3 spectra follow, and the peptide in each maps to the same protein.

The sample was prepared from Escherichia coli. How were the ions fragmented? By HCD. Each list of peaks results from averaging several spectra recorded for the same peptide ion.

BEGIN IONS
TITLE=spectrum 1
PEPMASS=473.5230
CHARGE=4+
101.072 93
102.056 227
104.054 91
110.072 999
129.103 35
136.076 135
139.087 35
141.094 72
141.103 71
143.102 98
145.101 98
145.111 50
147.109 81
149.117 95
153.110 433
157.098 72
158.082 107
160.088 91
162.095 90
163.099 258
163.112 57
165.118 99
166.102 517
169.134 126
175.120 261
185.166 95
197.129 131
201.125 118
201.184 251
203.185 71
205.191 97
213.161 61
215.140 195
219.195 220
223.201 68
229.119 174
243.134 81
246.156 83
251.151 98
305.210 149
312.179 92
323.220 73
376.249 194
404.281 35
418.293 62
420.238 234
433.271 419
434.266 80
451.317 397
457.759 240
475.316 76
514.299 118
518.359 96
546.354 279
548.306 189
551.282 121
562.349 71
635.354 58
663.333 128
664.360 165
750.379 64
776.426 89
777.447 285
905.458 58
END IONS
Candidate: [iTRAQ8plex]-AGLVELVEIN[Deamidated]HVHR (confidence 99%)
Explained peaks:
102.056: Imm-E
110.072: Imm-H
175.120: y1
305.210: tag ion
312.179: y2
376.249: b1
433.271: b2
518.359: a3
546.354: b3
548.306: y4
663.333: y5
664.360: y11-H2O 2+
776.426: y6
905.458: y7

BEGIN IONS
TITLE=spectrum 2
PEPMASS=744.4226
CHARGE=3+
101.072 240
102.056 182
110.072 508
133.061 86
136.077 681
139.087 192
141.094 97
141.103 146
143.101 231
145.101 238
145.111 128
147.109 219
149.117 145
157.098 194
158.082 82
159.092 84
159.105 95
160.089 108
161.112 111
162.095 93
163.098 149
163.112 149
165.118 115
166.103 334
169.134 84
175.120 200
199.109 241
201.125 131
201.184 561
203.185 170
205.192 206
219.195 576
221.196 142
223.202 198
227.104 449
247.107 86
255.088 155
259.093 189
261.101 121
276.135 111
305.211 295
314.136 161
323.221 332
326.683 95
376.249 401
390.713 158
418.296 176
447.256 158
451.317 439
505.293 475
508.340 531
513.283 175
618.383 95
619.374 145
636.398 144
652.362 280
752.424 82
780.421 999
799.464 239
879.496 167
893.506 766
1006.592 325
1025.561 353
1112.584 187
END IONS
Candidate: [iTRAQ8plex]-AEFQIIISPEYQGK[iTRAQ8plex] (confidence 99%)
Explained peaks:
101.072: Imm-Q
102.056: Imm-E
136.077: Imm-Y
305.211: tag ion
314.136: int(SPE)
376.249: b1
451.317: y1
505.293: b2
508.340: y2
513.283: y6 2+
618.383: y3-H2O
619.374: y3-NH3
636.398: y3
652.362: b3
752.424: a4
780.421: b4
799.464: y4
893.506: b5
1006.592: b6
1025.561: y6
1112.584: y7

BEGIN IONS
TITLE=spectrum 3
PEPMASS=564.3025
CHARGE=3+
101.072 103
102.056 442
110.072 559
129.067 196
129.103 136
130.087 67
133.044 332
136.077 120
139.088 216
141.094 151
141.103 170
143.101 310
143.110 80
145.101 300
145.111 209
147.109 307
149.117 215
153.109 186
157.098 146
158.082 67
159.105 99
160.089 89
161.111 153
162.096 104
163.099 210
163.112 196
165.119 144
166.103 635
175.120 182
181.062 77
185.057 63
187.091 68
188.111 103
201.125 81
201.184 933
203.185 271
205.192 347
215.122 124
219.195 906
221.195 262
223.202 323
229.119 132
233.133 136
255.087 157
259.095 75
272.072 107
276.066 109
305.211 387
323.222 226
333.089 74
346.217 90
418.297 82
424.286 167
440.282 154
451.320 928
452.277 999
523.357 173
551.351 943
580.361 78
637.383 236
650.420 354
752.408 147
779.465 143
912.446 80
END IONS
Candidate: [iTRAQ8plex]-FVVEC[Carbamidomethyl]DGEK[iTRAQ8plex] (confidence 99%)
Explained peaks:
102.056: Imm-E
133.044: Imm-C(cam)
305.211: tag ion
333.089: int(C[Carbamidomethyl]DG)
424.286: a1
451.320: y1
452.277: b1
523.357: a2
551.351: b2
580.361: y2
637.383: y3
650.420: b3
752.408: y4
779.465: b4
912.446: y5

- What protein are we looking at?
  Spermidine N(1)-acetyltransferase (speG, P0A951).

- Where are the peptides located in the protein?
  FVVECDGEK (60-68), AGLVELVEINHVHR (69-82), AEFQIIISPEYQGK (84-97).

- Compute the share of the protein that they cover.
  A total of 37 of 186 residues (20%).